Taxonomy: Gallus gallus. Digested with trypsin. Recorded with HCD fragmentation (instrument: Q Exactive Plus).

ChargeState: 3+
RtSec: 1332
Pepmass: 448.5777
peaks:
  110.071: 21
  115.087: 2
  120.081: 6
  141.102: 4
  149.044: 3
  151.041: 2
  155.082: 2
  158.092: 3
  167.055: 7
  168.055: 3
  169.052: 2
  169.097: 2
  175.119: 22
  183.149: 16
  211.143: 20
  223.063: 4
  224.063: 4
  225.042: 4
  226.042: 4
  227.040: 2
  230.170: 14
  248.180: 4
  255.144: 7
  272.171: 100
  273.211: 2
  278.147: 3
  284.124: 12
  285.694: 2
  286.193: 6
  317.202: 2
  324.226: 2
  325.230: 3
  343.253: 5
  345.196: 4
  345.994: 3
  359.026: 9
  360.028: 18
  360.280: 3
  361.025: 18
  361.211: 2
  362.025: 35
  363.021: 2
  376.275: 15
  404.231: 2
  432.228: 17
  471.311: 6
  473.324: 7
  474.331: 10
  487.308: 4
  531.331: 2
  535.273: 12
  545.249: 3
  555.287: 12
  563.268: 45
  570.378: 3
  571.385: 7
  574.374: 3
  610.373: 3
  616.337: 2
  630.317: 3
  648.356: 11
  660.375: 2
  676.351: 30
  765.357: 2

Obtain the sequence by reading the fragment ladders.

For precursor m/z 448.5777 and charge 3+: neutral mass 1342.711 Da.

Start at 19.018 (water plus a proton) and follow the y series from the C-terminus:
y1 175.119: +156.101 = R
y2 272.171: +97.052 = P
y(n) 555.287: +283.116 = a gap, perhaps P + W
Last y -> MH+ (whole peptide): 788.43 = unidentified residues

Here is the b series, read from the N-terminus and starting from a proton (1.007):
b1 345.196: +344.189 = D with the terminal +229.16
b2 432.228: +87.032 = S
b3 563.268: +131.040 = M
b4 676.351: +113.083 = L/I

From b 676.351, y 555.287 and the neutral mass: 113.09 = L/I

Result: [TMT6plex]-DSMLL<gap 283.116>PR, incomplete where a mass is shown. L = Leu or Ile.

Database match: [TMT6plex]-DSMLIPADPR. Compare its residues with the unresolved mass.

The gap of 283.116 is PAD, calculated 283.117.
Total: 1342.712 Da calculated, 1342.711 Da from the precursor.

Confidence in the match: 99%
What each peak is:
141.102  internal PA-CO
158.092  y1-NH3
169.097  internal PA
175.119  y1
183.149  internal IP-CO
211.143  internal IP
230.170  tag ion
255.144  y2-NH3
272.171  y2
278.147  y5 2+
284.124  internal PAD
317.202  a1
324.226  internal LIP
345.196  b1
404.231  a2
432.228  b2
535.273  a3
555.287  y5
563.268  b3
648.356  a4
676.351  b4